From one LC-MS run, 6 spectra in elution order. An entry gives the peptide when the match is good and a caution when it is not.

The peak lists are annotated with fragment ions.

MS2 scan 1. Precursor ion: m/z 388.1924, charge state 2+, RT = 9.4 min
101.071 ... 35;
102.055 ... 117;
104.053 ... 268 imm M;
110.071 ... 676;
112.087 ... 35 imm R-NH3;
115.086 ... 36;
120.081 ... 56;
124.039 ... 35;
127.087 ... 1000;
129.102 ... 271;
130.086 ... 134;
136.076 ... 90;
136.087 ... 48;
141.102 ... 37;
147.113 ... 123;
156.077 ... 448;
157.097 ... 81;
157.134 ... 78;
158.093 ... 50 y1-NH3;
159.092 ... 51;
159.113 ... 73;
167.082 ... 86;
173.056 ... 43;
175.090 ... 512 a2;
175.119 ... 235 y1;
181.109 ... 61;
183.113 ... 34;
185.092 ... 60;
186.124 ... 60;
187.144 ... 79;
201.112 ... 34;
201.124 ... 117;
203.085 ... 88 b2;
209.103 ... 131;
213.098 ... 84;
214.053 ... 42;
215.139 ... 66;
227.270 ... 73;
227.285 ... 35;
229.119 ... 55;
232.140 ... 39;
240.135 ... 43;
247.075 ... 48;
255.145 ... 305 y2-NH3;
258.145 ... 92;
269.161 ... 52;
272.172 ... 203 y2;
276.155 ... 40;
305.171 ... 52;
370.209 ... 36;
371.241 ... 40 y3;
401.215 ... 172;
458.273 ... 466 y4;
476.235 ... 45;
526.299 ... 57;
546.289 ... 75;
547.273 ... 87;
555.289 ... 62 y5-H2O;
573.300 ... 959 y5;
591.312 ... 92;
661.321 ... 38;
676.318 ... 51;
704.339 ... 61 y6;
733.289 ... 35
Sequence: AMDSVPR [almost certain, 99%]
Molecular formula: C31H54N10O11S
Calculated mass: 774.3694 Da

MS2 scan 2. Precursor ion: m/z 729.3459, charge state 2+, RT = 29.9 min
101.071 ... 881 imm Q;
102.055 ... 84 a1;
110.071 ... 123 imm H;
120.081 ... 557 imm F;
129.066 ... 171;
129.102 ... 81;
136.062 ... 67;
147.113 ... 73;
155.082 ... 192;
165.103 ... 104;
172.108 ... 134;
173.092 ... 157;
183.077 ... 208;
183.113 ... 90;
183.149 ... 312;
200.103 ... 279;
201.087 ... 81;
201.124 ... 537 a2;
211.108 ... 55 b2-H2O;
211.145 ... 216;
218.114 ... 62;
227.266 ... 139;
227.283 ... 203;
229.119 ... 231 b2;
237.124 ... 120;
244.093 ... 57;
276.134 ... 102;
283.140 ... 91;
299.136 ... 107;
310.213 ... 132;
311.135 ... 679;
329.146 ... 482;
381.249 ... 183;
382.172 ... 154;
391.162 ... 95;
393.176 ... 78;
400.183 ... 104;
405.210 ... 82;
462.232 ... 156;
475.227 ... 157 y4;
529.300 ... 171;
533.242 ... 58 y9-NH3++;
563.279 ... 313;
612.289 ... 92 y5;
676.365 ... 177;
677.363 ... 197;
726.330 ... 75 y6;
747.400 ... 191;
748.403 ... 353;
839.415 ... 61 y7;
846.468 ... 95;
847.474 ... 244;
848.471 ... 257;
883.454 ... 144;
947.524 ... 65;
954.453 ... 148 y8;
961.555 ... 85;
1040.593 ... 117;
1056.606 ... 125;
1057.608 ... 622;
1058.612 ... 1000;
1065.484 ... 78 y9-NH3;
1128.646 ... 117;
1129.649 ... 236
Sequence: EVFQDLNHHGVY [highly likely, 90%]
Molecular formula: C66H92N18O20
Calculated mass: 1456.6735 Da

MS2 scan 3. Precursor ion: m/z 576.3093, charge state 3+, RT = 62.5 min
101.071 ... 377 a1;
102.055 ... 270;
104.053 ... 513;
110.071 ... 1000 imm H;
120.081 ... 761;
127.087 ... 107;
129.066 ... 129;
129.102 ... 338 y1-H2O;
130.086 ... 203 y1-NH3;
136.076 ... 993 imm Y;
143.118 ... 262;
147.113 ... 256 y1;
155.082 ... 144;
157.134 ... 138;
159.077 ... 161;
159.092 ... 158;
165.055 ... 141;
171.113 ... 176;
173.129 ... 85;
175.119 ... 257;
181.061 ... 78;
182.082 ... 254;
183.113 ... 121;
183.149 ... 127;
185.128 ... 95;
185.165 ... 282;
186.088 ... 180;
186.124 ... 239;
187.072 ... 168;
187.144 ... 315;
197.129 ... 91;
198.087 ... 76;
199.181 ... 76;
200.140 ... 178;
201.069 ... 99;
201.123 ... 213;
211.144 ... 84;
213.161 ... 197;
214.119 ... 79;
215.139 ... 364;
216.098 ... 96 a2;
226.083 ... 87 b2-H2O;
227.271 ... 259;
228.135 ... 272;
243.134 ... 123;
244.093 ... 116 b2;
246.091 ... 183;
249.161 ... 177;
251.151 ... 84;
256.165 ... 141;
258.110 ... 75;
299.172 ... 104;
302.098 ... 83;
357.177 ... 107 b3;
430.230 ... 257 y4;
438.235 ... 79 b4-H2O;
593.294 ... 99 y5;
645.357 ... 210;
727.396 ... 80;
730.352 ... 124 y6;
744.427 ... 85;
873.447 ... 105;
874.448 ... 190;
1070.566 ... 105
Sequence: QDIVIN(+0.98)VTIHYPADK [about even, 50%]; else QDIVINVTIHYPADK as its M+1 isotope [less likely, 35%]

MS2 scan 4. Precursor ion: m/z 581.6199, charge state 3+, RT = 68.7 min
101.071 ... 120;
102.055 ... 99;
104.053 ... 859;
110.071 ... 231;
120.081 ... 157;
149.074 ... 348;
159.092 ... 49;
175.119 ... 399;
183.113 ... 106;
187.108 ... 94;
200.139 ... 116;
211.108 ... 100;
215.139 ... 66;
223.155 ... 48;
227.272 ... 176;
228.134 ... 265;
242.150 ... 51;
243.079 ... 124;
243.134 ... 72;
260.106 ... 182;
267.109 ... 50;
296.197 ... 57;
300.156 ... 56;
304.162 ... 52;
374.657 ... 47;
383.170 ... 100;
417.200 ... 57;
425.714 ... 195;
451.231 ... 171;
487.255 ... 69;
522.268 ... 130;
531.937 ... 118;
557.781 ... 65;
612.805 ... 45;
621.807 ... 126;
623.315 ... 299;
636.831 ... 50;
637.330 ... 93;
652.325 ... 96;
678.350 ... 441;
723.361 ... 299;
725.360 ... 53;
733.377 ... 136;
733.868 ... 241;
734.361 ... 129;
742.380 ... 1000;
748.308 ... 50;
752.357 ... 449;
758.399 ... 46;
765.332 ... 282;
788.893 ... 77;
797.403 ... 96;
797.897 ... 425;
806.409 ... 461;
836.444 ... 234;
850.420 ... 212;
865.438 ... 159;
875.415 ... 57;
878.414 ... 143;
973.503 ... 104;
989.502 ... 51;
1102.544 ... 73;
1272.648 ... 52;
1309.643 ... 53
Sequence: no confident match

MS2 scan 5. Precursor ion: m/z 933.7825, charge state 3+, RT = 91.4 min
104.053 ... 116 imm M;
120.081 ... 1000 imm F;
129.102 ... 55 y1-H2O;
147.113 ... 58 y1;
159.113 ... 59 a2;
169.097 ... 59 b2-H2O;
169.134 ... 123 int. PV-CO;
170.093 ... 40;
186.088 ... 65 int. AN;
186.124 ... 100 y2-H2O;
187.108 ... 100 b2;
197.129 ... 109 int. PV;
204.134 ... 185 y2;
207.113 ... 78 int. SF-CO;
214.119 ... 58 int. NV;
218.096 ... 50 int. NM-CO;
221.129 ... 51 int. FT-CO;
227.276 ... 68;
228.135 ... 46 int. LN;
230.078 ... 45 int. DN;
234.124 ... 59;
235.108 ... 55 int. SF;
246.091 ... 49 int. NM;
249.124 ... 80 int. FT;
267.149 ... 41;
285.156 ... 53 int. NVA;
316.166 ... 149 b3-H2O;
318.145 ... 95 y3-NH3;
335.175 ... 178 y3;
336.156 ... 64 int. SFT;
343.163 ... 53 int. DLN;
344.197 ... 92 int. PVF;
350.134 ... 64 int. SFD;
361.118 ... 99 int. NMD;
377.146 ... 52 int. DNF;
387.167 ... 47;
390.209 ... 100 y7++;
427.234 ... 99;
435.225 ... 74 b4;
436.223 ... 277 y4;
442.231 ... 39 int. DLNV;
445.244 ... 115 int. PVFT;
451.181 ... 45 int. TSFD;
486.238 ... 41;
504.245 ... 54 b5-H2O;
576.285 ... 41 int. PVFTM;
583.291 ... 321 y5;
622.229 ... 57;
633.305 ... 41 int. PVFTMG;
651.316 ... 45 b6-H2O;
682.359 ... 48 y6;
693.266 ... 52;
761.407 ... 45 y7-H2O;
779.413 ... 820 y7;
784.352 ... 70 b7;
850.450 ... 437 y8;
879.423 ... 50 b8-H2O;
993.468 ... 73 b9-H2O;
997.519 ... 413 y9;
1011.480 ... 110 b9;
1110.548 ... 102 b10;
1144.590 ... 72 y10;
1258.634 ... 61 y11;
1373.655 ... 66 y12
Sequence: VSFTSFDLNVANMDNFFAPVFTMGK [almost certain, 99%]
Molecular formula: C129H187N29O37S2
Calculated mass: 2798.3084 Da

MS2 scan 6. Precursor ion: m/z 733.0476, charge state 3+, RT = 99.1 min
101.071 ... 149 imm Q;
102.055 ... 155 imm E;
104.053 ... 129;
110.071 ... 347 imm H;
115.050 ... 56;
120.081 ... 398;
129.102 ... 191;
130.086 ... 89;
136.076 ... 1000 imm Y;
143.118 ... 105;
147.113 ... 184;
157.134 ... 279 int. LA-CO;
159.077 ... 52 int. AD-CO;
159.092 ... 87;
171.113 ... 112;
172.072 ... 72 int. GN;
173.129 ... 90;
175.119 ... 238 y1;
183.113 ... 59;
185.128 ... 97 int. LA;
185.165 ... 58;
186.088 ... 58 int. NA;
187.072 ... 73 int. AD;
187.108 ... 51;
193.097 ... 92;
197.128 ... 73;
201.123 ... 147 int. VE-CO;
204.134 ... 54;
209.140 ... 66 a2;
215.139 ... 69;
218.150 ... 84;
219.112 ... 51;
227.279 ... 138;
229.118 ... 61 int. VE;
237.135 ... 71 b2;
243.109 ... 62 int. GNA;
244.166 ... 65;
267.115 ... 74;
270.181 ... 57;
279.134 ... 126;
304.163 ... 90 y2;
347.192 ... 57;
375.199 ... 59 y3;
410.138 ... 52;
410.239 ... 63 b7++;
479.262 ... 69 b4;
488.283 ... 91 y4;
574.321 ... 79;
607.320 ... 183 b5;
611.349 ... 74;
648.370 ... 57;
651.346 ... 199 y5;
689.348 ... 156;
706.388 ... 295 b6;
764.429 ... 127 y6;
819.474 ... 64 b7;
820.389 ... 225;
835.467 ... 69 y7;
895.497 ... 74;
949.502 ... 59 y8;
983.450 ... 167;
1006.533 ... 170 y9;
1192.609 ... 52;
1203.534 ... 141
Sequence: HVEIQVLADGQ(+0.98)GNAIYLAER [highly likely, 90%]
Molecular formula: C96H153N27O32
Calculated mass: 2196.1175 Da

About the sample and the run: The protease here was trypsin. Frag. method: HCD.